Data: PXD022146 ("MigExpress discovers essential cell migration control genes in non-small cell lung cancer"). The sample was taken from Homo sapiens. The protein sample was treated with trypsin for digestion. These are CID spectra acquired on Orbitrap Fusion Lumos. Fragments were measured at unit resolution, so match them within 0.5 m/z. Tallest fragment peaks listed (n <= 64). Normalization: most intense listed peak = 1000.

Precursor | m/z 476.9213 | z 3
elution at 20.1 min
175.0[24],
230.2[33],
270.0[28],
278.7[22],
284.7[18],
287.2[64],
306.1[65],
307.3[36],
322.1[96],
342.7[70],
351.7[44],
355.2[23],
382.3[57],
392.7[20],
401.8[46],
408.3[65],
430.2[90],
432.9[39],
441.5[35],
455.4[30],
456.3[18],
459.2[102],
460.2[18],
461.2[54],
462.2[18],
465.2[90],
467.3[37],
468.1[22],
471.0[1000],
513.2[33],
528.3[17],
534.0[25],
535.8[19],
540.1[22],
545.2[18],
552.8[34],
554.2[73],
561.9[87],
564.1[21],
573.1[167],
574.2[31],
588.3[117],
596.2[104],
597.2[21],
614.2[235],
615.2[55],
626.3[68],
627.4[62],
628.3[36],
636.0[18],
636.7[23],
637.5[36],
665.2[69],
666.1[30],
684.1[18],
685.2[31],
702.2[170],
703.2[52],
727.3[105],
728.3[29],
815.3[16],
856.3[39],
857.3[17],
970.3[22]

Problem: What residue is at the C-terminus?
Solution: R, arginine.

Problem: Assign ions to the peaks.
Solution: 175.0 is y1 +R; 322.1 is y2 +F; 459.2 is y3 +H; 573.1 is y4 +N; 702.2 is y5 +E; 408.3 is y6(2+) +I; 430.2 is b2 +(tmt)-EA; 614.2 is b4 +PS; 727.3 is b5 +I; 856.3 is b6 +E; 554.2 is b8(2+) +NH; 685.2 is y5-NH3; 596.2 is b4-H2O; 355.2 is b5-H2O(2+); 471.0 is p-H2O(3+); 460.2 is y3 iso1; 574.2 is y4 iso1; 597.2 is b4-H2O iso1; 615.2 is b4 iso1; 703.2 is y5 iso1; 728.3 is b5 iso1; 857.3 is b6 iso1

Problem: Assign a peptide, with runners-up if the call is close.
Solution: (tmt)-EAPSIENHFR (confidence 0.99)